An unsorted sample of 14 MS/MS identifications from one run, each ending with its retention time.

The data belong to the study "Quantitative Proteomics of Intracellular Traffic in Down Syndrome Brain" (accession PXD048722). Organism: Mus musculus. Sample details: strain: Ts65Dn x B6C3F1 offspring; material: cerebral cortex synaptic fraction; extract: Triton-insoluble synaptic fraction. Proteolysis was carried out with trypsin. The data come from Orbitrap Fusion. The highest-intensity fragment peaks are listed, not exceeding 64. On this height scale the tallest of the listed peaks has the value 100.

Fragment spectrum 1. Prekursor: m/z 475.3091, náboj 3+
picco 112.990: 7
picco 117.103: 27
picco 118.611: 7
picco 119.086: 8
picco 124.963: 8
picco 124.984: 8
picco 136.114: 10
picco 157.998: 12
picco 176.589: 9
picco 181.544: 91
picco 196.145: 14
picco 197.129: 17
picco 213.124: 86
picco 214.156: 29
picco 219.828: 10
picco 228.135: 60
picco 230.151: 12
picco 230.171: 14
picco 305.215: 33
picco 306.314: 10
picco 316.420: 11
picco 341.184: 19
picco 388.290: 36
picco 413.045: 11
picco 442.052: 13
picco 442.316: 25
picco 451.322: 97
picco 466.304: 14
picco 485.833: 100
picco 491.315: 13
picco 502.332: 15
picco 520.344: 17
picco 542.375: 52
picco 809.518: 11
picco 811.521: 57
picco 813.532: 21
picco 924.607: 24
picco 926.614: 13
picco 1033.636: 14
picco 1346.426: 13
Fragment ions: [(451.32, "y1+ +K[TMTpro]"), (442.32, "y2++ +K[TMTpro]"), (485.83, "y3++ +S"), (542.38, "y4++ +I"), (213.12, "b2+ +[Acetyl]-AV"), (341.18, "b3+ +Q"), (305.22, "intact tag")]
Matches:
#1 [Acetyl]-AVQISK[TMTpro]K[TMTpro] (near certain)
tR = 91.2 min

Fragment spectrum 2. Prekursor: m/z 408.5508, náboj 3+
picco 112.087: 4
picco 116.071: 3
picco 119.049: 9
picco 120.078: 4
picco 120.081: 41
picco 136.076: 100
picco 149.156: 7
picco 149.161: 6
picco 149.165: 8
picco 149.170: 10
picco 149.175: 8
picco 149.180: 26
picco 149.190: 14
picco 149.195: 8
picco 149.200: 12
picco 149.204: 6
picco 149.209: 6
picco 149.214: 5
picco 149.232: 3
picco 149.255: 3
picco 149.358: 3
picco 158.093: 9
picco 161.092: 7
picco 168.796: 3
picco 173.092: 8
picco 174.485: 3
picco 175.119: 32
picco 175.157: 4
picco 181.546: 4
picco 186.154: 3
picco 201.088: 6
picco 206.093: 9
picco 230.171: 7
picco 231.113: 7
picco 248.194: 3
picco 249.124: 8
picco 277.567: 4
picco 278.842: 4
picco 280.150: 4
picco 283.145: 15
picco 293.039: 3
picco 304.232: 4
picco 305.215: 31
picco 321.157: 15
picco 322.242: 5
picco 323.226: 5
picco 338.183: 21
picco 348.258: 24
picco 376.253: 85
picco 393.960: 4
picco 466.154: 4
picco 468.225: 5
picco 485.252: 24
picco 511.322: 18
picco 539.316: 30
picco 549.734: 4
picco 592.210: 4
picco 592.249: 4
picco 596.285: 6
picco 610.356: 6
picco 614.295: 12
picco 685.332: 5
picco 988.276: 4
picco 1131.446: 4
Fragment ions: [(175.12, "y1+ +R"), (338.18, "y2+ +Y"), (485.25, "y3+ +F"), (614.30, "y4+ +E"), (685.33, "y5+ +A"), (376.25, "b1+ +[TMTpro]-A"), (539.32, "b2+ +Y"), (610.36, "b3+ +A"), (158.09, "y1-NH3+"), (321.16, "y2-NH3+"), (468.23, "y3-NH3+"), (596.29, "y4-H2O+"), (348.26, "a1+"), (511.32, "a2+"), (173.09, "int. AE-CO"), (201.09, "int. AE"), (112.09, "imm R-NH3"), (120.08, "imm F"), (136.08, "imm Y"), (305.22, "intact tag")]
Matches:
#1 [TMTpro]-AYAEFYR (near certain)
tR = 98.3 min

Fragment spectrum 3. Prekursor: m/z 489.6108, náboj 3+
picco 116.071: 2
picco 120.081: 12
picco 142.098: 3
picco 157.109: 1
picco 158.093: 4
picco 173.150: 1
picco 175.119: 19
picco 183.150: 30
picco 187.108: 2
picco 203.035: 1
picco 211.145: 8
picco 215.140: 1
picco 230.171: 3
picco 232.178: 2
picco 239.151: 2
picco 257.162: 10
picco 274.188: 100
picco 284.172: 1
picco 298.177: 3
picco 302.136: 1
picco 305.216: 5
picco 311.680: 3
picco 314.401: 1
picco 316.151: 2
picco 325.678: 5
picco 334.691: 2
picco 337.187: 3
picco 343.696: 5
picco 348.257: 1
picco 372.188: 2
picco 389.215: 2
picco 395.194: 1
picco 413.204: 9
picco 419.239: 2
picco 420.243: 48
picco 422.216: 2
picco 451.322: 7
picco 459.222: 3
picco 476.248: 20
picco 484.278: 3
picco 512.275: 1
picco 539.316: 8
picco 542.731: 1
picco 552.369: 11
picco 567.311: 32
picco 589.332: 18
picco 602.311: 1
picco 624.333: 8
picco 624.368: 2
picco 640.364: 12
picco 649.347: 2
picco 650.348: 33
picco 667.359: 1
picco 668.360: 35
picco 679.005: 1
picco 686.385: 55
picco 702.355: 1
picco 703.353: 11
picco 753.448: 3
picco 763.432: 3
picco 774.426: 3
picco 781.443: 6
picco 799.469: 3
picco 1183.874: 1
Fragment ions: [(175.12, "y1+ +R"), (274.19, "y2+ +V"), (389.22, "y3+ +D"), (476.25, "y4+ +S"), (589.33, "y5+ +I"), (686.39, "y6+ +P"), (343.70, "y6++"), (799.47, "y7+ +L"), (420.24, "b1+ +[TMTpro]-D"), (567.31, "b2+ +F"), (668.36, "b3+ +T"), (781.44, "b4+ +L"), (157.11, "y1-H2O+"), (158.09, "y1-NH3+"), (257.16, "y2-NH3+"), (372.19, "y3-NH3+"), (459.22, "y4-NH3+"), (334.69, "y6-H2O++"), (650.35, "b3-H2O+"), (763.43, "b4-H2O+"), (539.32, "a2+"), (640.36, "a3+"), (753.45, "a4+"), (183.15, "int. LP-CO"), (211.15, "int. LP"), (215.14, "int. TL"), (298.18, "int. PIS"), (302.14, "int. SDV"), (316.15, "int. ISD"), (413.20, "int. PISD"), (512.28, "int. PISDV"), (120.08, "imm F"), (305.22, "intact tag")]
Matches:
#1 [TMTpro]-DFTLPISDVR (near certain)
tR = 154.0 min

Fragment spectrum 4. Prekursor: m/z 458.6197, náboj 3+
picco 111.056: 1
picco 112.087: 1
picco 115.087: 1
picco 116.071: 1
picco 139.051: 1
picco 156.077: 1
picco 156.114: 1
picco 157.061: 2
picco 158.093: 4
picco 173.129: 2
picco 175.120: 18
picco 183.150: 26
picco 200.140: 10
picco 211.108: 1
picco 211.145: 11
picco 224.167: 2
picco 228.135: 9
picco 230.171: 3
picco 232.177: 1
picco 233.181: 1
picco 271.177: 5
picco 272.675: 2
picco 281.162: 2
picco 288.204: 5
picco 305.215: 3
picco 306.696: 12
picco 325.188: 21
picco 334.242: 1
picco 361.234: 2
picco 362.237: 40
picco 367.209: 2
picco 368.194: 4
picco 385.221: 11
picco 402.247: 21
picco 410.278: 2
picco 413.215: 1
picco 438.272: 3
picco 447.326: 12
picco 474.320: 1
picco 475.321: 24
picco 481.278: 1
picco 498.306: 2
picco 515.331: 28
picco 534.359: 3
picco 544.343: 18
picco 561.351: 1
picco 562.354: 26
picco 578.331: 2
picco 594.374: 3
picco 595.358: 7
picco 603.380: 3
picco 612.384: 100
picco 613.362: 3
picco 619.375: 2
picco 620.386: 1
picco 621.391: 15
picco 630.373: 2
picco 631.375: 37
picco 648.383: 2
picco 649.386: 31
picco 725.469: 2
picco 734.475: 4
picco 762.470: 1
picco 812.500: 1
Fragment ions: [(175.12, "y1+ +R"), (288.20, "y2+ +L"), (402.25, "y3+ +N"), (515.33, "y4+ +I"), (612.38, "y5+ +P"), (306.70, "y5++"), (725.47, "y6+ +I"), (812.50, "y7+ +S"), (362.24, "b1+ +[TMTpro]-G"), (475.32, "b2+ +I"), (562.35, "b3+ +S"), (649.39, "b4+ +S"), (762.47, "b5+ +I"), (158.09, "y1-NH3+"), (271.18, "y2-NH3+"), (385.22, "y3-NH3+"), (498.31, "y4-NH3+"), (595.36, "y5-NH3+"), (544.34, "b3-H2O+"), (631.38, "b4-H2O+"), (334.24, "a1+"), (447.33, "a2+"), (534.36, "a3+"), (621.39, "a4+"), (734.48, "a5+"), (183.15, "int. IP-CO"), (200.14, "int. IN-CO"), (211.15, "int. IP"), (228.14, "int. IN"), (325.19, "int. PIN"), (438.27, "int. IPIN"), (112.09, "imm R-NH3"), (305.22, "intact tag")]
Matches:
#1 [TMTpro]-GISSIPINLR (near certain)
tR = 143.7 min

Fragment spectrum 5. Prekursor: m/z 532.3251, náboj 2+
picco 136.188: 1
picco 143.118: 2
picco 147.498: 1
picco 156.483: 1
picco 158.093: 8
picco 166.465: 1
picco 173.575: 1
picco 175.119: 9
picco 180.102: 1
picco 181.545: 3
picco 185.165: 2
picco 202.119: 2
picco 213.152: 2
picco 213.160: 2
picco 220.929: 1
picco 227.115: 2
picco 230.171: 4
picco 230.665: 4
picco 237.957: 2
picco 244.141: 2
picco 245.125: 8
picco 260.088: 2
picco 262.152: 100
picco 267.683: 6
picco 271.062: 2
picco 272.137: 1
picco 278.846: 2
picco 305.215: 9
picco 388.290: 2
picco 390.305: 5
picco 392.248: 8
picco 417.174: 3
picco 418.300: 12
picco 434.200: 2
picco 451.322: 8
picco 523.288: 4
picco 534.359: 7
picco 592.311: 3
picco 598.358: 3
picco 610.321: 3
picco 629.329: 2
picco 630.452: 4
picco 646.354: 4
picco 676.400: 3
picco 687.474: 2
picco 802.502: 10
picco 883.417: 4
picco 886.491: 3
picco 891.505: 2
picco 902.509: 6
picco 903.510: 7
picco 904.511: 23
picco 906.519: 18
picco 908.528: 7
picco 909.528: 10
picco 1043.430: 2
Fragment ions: [(175.12, "y1+ +R"), (262.15, "y2+ +S"), (434.20, "y4+ +GD"), (646.35, "y6+ +LV"), (418.30, "b1+ +[TMTpro]-I"), (630.45, "b3+ +LV"), (687.47, "b4+ +G"), (802.50, "b5+ +D"), (158.09, "y1-NH3+"), (244.14, "y2-H2O+"), (245.13, "y2-NH3+"), (417.17, "y4-NH3+"), (629.33, "y6-NH3+"), (390.31, "a1+"), (185.17, "int. LV-CO"), (213.16, "int. LV"), (260.09, "int. GDS"), (305.22, "intact tag")]
Matches:
#1 [TMTpro]-ILVGDSR (very likely)
tR = 87.1 min

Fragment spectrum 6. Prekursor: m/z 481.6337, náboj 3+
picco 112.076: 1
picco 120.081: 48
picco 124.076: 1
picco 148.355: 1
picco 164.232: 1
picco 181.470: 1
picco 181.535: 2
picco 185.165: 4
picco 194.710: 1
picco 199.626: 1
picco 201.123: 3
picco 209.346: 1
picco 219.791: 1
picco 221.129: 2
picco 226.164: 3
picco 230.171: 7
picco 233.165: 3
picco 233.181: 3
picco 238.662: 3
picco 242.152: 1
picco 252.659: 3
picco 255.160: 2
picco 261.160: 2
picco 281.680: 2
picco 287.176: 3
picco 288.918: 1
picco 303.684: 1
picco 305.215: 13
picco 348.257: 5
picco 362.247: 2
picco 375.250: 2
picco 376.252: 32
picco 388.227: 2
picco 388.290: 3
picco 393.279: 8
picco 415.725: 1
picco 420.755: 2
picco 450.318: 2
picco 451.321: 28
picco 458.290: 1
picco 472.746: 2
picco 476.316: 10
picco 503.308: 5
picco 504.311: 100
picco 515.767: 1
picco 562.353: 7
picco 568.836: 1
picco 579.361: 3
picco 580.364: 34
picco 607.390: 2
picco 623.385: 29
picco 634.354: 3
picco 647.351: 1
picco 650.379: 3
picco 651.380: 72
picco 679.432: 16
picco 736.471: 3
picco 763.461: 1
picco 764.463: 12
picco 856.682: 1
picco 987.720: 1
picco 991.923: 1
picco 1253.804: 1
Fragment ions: [(451.32, "y1+ +K[TMTpro]"), (226.16, "y1++"), (580.36, "y2+ +E"), (679.43, "y3+ +V"), (376.25, "b1+ +[TMTpro]-A"), (504.31, "b2+ +Q"), (651.38, "b3+ +F"), (764.46, "b4+ +L"), (562.35, "y2-H2O+"), (281.68, "y2-H2O++"), (634.35, "b3-NH3+"), (348.26, "a1+"), (476.32, "a2+"), (623.39, "a3+"), (736.47, "a4+"), (233.17, "int. FL-CO"), (261.16, "int. FL"), (120.08, "imm F"), (305.22, "intact tag")]
Matches:
#1 [TMTpro]-AQFLVEK[TMTpro] (near certain)
tR = 129.5 min

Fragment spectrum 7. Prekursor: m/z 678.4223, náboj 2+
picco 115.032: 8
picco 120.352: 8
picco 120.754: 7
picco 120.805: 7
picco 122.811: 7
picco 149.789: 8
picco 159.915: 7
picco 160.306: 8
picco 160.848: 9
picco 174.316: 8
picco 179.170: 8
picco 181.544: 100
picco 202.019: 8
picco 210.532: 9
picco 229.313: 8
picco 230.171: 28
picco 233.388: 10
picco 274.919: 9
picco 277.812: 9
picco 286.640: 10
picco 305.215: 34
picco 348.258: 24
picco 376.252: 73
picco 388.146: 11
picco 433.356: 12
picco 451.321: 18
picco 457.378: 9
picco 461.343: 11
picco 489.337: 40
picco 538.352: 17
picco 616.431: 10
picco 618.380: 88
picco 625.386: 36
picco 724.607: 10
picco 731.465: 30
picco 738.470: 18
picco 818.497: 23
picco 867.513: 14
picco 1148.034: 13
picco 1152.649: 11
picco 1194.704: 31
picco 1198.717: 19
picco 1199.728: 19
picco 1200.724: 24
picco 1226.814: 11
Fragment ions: [(451.32, "y1+ +K[TMTpro]"), (538.35, "y2+ +S"), (625.39, "y3+ +S"), (738.47, "y4+ +L"), (867.51, "y5+ +E"), (376.25, "b1+ +[TMTpro]-A"), (489.34, "b2+ +I"), (618.38, "b3+ +E"), (731.47, "b4+ +L"), (818.50, "b5+ +S"), (348.26, "a1+"), (461.34, "a2+"), (305.22, "intact tag")]
Matches:
#1 [TMTpro]-AIELSSK[TMTpro] (very likely)
#2 [TMTpro]-ALELSSK[TMTpro] (long shot)
The sequence fits with Ile and with Leu.
tR = 102.0 min

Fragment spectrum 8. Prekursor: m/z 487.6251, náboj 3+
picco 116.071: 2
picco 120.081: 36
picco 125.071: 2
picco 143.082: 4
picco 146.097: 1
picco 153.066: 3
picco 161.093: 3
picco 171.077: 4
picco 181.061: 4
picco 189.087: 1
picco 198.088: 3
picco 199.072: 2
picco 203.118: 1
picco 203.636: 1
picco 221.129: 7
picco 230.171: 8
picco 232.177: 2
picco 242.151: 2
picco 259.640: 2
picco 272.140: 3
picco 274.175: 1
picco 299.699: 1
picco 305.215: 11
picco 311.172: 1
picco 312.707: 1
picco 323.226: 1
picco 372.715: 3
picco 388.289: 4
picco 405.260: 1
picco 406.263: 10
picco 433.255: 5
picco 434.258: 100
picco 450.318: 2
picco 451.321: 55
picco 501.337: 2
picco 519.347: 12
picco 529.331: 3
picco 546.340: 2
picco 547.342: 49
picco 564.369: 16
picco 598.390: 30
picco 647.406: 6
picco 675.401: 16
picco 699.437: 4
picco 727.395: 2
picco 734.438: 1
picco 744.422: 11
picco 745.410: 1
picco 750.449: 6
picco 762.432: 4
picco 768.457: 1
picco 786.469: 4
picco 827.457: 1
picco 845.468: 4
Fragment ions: [(451.32, "y1+ +K[TMTpro]"), (598.39, "y2+ +F"), (299.70, "y2++"), (699.44, "y3+ +T"), (786.47, "y4+ +S"), (434.26, "b1+ +[TMTpro]-E"), (547.34, "b2+ +L"), (675.40, "b3+ +Q"), (762.43, "b4+ +S"), (768.46, "y4-H2O+"), (529.33, "b2-H2O+"), (744.42, "b4-H2O+"), (745.41, "b4-NH3+"), (845.47, "b5-H2O+"), (406.26, "a1+"), (519.35, "a2+"), (647.41, "a3+"), (734.44, "a4+"), (161.09, "int. ST-CO"), (171.08, "int. ST-H2O"), (189.09, "int. ST"), (242.15, "int. LQ"), (120.08, "imm F"), (305.22, "intact tag")]
Matches:
#1 [TMTpro]-ELQSTFK[TMTpro] (near certain)
tR = 104.3 min

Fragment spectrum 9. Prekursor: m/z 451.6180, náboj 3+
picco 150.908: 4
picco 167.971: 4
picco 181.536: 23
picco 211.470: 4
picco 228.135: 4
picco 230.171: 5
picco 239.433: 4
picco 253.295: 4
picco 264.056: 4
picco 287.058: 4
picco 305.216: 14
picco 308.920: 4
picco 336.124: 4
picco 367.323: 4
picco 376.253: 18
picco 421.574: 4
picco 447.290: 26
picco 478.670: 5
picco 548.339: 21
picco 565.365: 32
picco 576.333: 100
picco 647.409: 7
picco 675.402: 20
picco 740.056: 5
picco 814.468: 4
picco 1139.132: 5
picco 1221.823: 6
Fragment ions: [(565.37, "y2+ +NK[TMTpro]"), (376.25, "b1+ +[TMTpro]-A"), (447.29, "b2+ +A"), (576.33, "b3+ +E"), (675.40, "b4+ +V"), (548.34, "a3+"), (647.41, "a4+"), (228.14, "int. LN"), (305.22, "intact tag")]
Matches:
#1 [TMTpro]-AAEVLNK[TMTpro] (very likely)
tR = 95.0 min

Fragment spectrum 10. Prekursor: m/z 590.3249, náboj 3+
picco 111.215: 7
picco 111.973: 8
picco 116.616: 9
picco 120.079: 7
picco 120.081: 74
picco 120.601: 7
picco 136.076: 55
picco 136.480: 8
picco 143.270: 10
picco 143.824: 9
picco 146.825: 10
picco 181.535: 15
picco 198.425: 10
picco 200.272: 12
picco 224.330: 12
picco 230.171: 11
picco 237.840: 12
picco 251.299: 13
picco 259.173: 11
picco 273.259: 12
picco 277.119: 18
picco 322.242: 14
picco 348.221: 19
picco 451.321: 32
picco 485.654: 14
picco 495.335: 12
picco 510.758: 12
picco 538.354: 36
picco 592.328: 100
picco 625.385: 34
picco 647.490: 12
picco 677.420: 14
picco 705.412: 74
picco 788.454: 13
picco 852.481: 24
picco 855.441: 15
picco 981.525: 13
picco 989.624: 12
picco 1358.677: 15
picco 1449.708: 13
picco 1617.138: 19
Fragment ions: [(451.32, "y1+ +K[TMTpro]"), (538.35, "y2+ +S"), (625.39, "y3+ +S"), (788.45, "y4+ +Y"), (592.33, "b3+ +[TMTpro]-GTE"), (705.41, "b4+ +I"), (852.48, "b5+ +F"), (981.53, "b6+ +E"), (677.42, "a4+"), (277.12, "int. FE"), (120.08, "imm F"), (136.08, "imm Y")]
Matches:
#1 [TMTpro]-GTEIFEYSSK[TMTpro] (near certain)
tR = 125.4 min

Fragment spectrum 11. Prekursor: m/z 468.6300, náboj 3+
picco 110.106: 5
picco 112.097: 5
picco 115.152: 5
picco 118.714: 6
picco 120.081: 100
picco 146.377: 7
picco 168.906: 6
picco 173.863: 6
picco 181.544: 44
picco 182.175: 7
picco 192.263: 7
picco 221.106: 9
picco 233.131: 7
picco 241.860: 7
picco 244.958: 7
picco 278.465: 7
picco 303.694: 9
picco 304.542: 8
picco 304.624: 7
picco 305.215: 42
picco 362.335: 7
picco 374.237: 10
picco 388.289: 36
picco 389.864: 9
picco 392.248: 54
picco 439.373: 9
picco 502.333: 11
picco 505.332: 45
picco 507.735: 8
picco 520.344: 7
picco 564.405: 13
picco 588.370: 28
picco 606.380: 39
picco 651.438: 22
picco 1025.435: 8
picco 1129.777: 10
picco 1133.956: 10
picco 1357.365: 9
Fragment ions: [(564.41, "y2+ +K[TMTpro]L"), (651.44, "y3+ +S"), (392.25, "b1+ +[TMTpro]-S"), (505.33, "b2+ +I"), (606.38, "b3+ +T"), (588.37, "b3-H2O+"), (502.33, "int. SK[TMTpro]-H2O"), (520.34, "int. SK[TMTpro]"), (120.08, "imm F"), (305.22, "intact tag")]
Matches:
#1 [TMTpro]-SITFSK[TMTpro]L (very likely)
tR = 148.1 min

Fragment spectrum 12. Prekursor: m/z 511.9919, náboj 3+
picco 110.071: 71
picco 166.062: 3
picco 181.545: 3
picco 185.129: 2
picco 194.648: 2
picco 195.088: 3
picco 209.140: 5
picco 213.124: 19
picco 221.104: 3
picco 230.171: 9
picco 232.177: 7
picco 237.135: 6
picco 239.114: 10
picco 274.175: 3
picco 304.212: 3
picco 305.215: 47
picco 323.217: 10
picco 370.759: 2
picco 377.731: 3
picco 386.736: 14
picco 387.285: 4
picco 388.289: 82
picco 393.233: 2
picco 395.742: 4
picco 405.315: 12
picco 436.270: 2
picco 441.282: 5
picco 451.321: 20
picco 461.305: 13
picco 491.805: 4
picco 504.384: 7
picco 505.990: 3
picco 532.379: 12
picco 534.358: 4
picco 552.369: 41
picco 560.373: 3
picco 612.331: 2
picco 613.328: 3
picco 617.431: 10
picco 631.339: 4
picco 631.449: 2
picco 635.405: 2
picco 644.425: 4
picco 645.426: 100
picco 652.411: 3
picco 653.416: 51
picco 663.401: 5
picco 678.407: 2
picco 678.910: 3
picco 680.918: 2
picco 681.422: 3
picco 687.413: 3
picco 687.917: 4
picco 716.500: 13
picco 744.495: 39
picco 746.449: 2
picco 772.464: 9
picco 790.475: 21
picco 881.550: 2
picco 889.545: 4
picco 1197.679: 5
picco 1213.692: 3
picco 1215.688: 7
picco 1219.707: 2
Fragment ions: [(451.32, "y1+ +K[TMTpro]"), (552.37, "y2+ +T"), (653.42, "y3+ +T"), (790.48, "y4+ +H"), (395.74, "y4++"), (889.55, "y5+ +V"), (213.12, "b2+ +[Acetyl]-AV"), (645.43, "b3+ +K[TMTpro]"), (323.22, "b3++"), (744.50, "b4+ +V"), (881.55, "b5+ +H"), (441.28, "b5++"), (491.81, "b6++ +T"), (534.36, "y2-H2O+"), (635.41, "y3-H2O+"), (772.46, "y4-H2O+"), (386.74, "y4-H2O++"), (436.27, "y5-H2O++"), (185.13, "a2+"), (617.43, "a3+"), (716.50, "a4+"), (505.99, "parent-H2O+++"), (209.14, "int. VH-CO"), (221.10, "int. HT-H2O"), (237.14, "int. VH"), (239.11, "int. HT"), (504.38, "int. VK[TMTpro]-CO"), (532.38, "int. VK[TMTpro]"), (631.45, "int. VK[TMTpro]V"), (110.07, "imm H"), (305.22, "intact tag")]
Matches:
#1 [Acetyl]-AVK[TMTpro]VHTTK[TMTpro] (near certain)
tR = 60.9 min

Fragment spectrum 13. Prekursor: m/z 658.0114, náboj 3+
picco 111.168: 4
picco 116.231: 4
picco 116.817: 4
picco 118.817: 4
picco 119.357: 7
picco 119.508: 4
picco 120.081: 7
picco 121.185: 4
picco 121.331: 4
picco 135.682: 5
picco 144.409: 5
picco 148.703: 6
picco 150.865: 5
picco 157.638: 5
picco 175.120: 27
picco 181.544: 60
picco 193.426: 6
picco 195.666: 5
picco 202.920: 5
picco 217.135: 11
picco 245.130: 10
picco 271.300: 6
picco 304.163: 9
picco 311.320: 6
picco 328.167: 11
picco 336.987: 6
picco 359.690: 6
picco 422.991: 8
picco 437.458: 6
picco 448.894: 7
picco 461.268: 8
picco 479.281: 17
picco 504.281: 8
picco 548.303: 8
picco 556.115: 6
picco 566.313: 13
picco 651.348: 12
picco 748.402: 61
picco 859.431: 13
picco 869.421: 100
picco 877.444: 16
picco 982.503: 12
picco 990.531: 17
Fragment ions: [(175.12, "y1+ +R"), (304.16, "y2+ +E"), (504.28, "y4+ +TV"), (651.35, "y5+ +F"), (748.40, "y6+ +P"), (877.44, "y7+ +E"), (990.53, "y8+ +L"), (479.28, "b2+ +[TMTpro]-SS"), (566.31, "b3+ +S"), (869.42, "b6+ +TSD"), (982.50, "b7+ +I"), (859.43, "y7-H2O+"), (461.27, "b2-H2O+"), (548.30, "b3-H2O+"), (217.14, "int. PF-CO"), (245.13, "int. PF"), (120.08, "imm F")]
Matches:
#1 [TMTpro]-SSSTSDILEPFTVER (near certain)
tR = 150.3 min

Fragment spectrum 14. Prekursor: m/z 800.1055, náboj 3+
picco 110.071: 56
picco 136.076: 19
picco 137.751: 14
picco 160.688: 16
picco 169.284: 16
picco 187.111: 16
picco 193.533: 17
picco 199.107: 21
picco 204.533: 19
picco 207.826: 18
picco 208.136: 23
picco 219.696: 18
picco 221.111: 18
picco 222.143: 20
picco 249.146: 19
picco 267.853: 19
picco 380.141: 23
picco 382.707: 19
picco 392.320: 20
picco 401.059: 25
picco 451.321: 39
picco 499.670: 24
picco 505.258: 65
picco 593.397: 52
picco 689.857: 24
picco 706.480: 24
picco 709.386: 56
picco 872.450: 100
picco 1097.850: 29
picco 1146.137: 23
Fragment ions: [(451.32, "y1+ +K[TMTpro]"), (593.40, "y3+ +AA"), (706.48, "y4+ +L"), (709.39, "b3+ +[TMTpro]-FQE"), (872.45, "b4+ +Y"), (505.26, "b5++ +H"), (689.86, "b8++ +IQQ"), (110.07, "imm H"), (136.08, "imm Y")]
Matches:
#1 [TMTpro]-FQEYHIQQNEALAAK[TMTpro] (near certain)
tR = 115.2 min